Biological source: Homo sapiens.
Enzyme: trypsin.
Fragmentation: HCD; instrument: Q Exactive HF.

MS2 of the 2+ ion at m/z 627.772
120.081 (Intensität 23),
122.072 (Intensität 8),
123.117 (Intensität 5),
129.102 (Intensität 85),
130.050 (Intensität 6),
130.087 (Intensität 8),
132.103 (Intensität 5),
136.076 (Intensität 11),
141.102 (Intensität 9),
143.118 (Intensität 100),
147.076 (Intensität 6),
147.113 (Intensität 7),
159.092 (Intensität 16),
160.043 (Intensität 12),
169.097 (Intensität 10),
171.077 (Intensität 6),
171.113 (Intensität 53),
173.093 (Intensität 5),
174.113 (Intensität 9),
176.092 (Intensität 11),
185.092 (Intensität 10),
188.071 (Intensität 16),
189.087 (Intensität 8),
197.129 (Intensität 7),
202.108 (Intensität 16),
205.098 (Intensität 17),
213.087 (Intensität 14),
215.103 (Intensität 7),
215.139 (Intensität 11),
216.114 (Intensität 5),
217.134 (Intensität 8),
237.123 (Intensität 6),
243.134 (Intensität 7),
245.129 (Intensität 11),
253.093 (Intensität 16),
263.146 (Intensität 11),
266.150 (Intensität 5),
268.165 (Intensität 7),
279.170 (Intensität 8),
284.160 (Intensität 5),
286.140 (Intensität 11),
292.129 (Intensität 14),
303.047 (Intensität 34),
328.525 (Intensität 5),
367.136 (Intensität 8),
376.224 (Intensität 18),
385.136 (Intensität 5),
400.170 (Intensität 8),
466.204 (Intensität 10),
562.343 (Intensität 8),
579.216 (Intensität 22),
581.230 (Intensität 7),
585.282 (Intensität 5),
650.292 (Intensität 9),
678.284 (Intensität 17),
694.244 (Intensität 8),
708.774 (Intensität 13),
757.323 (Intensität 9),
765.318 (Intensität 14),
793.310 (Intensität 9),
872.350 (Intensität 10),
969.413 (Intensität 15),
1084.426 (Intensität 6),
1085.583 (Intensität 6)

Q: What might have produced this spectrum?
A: AVDPDGDGHVSW (99%)

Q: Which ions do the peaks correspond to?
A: 143.118 a2 | 171.113 b2 | 579.216 int PDGDGH | 205.098 y1 | 159.092 imm W | 969.413 y9 | 292.129 y2 | 286.140 b3 | 872.350 y8 | 757.323 y7 | 367.136 int GDGH | 1084.426 y10 | 585.282 y5 | 385.136 int DPDG

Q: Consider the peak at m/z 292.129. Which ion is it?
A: The m/z 292.129 peak is y2, meaning the last 2 residues (SW), charge 1+.